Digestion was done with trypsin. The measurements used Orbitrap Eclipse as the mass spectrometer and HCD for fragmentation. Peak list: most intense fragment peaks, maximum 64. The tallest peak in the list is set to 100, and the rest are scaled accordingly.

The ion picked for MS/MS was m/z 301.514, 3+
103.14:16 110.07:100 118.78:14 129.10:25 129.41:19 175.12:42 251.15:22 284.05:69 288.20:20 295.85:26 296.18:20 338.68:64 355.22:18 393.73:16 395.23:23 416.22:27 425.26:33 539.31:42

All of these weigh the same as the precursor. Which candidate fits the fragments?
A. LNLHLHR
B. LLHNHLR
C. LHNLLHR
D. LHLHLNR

Best fit: B
Matched b and y ions by option: 3 for A, 6 for B, 4 for C and 4 for D.

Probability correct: 99%
Ions assigned:
* 175.12 = y1
* 288.20 = y2
* 425.26 = y3
* 539.31 = y4
* 338.68 = y5++
* 395.23 = y6++
* 251.15 = internal-LH
* 110.07 = imm. H